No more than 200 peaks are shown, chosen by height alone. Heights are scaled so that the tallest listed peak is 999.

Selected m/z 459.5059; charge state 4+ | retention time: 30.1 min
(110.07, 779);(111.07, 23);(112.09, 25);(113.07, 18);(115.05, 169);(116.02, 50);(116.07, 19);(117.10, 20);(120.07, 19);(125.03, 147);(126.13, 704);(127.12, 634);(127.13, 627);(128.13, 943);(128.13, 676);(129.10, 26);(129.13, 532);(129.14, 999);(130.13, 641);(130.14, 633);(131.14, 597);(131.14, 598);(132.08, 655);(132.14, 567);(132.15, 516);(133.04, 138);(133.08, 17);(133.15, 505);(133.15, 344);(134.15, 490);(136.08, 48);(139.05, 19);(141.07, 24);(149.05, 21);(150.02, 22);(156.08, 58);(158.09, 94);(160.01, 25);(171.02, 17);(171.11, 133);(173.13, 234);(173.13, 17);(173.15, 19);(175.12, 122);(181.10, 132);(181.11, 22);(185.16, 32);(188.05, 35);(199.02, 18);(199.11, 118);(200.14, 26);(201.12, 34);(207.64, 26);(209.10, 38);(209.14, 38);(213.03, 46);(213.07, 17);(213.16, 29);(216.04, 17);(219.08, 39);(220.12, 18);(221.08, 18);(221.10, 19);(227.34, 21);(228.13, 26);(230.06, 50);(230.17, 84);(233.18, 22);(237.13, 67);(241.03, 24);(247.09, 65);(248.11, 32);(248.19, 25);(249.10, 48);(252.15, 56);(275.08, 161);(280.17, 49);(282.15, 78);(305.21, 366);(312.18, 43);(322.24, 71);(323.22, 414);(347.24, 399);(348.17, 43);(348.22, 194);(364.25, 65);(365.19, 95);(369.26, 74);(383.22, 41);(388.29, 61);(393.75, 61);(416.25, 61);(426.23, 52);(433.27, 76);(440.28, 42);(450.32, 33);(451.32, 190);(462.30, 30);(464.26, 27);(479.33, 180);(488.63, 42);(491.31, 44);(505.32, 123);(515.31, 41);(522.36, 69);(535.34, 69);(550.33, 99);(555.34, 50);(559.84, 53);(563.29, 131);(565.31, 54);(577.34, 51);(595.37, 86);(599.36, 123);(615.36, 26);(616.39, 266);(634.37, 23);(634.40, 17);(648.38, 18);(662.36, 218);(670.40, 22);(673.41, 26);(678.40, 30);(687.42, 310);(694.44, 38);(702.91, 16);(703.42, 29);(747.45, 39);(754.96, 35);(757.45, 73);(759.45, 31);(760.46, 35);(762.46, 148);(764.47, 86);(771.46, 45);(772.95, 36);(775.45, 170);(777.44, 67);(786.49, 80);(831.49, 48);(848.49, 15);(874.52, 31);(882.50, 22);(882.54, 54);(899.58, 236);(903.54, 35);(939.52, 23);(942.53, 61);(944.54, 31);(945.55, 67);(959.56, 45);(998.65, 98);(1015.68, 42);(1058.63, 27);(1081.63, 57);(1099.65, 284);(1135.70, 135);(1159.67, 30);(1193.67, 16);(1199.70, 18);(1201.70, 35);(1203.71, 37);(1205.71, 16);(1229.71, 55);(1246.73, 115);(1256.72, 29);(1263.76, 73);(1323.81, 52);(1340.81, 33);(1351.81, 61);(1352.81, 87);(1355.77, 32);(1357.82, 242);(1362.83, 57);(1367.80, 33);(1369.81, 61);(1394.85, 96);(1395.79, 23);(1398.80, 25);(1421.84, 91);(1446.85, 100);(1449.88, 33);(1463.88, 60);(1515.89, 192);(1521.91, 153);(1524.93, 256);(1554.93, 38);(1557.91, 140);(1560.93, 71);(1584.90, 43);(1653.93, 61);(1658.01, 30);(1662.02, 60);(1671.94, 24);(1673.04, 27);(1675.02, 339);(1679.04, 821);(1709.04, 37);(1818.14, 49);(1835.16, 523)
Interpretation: (+304.21)-NC(+57.02)PTVQHVLVAHR 90%
Formula: C73[13C]7H132N24[15N]2O21S | Calculated monoisotopic mass: 1833.9957 Da | Mass error: -0.6 ppm | Backbone bonds with an ion: 10 of 12 | Source protein: Acetyl-coenzyme A synthetase (Acss1, D3ZZN3) | Measured neutral mass: 1833.994 Da
Fragment assignments: reporter 129.14 | reporter 128.13 | immonium H 110.07 | reporter 126.13 | reporter 128.13 | reporter 130.13 | reporter 127.12 | reporter 130.14 | reporter 127.13 | reporter 131.14 | reporter 131.14 | reporter 132.14 | reporter 129.13 | reporter 132.15 | reporter 133.15 | reporter 134.15 | tag ion 305.21 | reporter 133.15 | immonium C(cam) 133.04 | y1 175.12 | y1-NH3 158.09 | y5 595.37 | y8-NH3 942.53 | y7^2 416.25 | y7 831.49 | y8 959.56 | y2 312.18 | y3 383.22 | y6 694.44 | y10 1159.67 | y11 1256.72 | y9 1058.63 | immonium R-NH3 112.09 | immonium H+i 111.07

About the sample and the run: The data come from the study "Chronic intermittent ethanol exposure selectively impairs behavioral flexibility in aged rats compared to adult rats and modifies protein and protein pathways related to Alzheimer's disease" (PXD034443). organism=Rattus norvegicus. Conditions of this sample: material: hippocampus; time: young adult (8 weeks old at start); tmt mix: ethanol gavage and water gavage rats; fraction: 1. Digestion protease: trypsin. Acquired on Q Exactive HF.